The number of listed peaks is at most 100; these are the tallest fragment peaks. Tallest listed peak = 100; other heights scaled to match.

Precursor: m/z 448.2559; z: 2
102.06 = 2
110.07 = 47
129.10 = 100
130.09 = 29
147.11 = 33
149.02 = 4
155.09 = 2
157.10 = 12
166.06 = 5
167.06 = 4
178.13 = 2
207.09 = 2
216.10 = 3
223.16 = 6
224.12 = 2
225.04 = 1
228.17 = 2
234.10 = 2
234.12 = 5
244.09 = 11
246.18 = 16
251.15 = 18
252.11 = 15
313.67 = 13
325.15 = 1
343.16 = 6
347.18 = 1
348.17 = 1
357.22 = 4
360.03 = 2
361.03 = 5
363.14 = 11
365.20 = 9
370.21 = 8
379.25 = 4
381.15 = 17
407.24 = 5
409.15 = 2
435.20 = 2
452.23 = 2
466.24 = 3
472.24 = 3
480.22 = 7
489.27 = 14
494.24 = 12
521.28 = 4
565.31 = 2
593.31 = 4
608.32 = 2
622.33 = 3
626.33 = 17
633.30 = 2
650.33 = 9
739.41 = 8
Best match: GVLHNEVK 99%
Mods: none; Theoretical neutral mass: 894.4923 Da; Mass error: +5.5 ppm; Bonds covered: 6 of 7; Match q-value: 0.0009; Protein: Proteoglycan 4 (PRG4, Q92954); Protein positions: 1331-1338; Taxon: Homo sapiens
Labelled peaks:
imm(E)	102.06
imm(H)	110.07
a2	129.10
y1-NH3	130.09
y1	147.11
b2	157.10
int. NE-CO	216.10
int. LH-CO	223.16
int. HN-CO	224.12
y2-H2O	228.17
int. NE	244.09
y2	246.18
int. LH	251.15
int. HN	252.11
y5 2+	313.67
int. NEV-H2O	325.15
int. NEV	343.16
y3-H2O	357.22
int. HNE-H2O	363.14
int. LHN	365.20
y6 2+	370.21
a4	379.25
int. HNE	381.15
b4	407.24
y4-NH3	472.24
int. HNEV	480.22
y4	489.27
int. LHNE	494.24
b5	521.28
y5-H2O	608.32
a6	622.33
y5	626.33
b6-NH3	633.30
b6	650.33
y6	739.41

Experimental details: Source organism: Homo sapiens. Sample conditions: material: articular cartilage; extract: superficial zone. The digesting enzyme was trypsin. Spectra were acquired on Q Exactive.